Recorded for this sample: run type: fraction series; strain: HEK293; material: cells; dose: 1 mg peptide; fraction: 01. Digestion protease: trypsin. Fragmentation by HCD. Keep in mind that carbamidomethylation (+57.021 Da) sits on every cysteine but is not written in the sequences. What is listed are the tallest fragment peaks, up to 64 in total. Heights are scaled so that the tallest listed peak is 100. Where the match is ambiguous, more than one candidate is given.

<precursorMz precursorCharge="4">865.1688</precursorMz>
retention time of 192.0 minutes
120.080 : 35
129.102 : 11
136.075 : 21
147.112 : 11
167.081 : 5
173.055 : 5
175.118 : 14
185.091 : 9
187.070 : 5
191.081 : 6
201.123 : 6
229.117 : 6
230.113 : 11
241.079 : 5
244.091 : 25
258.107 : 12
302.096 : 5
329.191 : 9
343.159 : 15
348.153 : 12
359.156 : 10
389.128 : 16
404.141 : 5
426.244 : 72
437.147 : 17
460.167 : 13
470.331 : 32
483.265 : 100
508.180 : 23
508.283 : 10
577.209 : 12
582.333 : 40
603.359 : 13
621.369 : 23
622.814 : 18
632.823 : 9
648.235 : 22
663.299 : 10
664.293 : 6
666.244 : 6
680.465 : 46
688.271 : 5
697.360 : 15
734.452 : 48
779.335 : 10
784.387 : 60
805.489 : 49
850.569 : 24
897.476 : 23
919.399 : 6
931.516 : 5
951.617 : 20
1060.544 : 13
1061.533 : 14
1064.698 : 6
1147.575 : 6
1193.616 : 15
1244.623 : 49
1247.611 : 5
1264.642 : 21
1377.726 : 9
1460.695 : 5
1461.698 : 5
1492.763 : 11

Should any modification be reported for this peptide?
Yes. On the peptide: carbamylation on the N-terminus.

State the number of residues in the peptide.
Its length is 32 residues.

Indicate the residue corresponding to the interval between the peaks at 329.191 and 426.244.
They sit 97.053 apart, and that matches proline (P) (residue mass 97.053).

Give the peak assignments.
- 175.118: y(1)
- 329.191: y(3)
- 426.244: y(4)
- 483.265: y(5)
- 582.333: y(6)
- 697.360: y(7)
- 784.387: y(8)
- 897.476: y(9)
- 1060.544: y(10)
- 1147.575: y(11)
- 1244.623: y(12)
- 622.814: y(12)(2+)
- 1460.695: y(14)
- 508.283: b(4)
- 621.369: b(5)
- 734.452: b(6)
- 805.489: b(7)
- 1193.616: b(11)
- 1264.642: b(12)
- 632.823: b(12)(2+)
- 1377.726: b(13)
- 1492.763: b(14)
- 603.359: b(5)-18
- 129.102: a(1)
- 167.081: PS-18 internal
- 185.091: PS internal
- 187.070: GE internal
- 201.123: IS internal
- 229.117: LD internal
- 230.113: TQ internal
- 258.107: QE internal
- 302.096: GED internal
- 348.153: PSY internal
- 359.156: TQE internal
- 389.128: SGED internal
- 663.299: PSYISD internal
- 120.080: imm. F
- 136.075: imm. Y
- 1461.698: y(14) iso1

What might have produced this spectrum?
{"(carb)-ILHTLLASGEDALDFTQESEPSYISDVGPPGR": 0.99}

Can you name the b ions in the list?
b4, b5, b6, b7, b11, b12, b13 and b14.

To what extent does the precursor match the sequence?
Theoretical m/z = 865.1744, thus error = -6.5 ppm.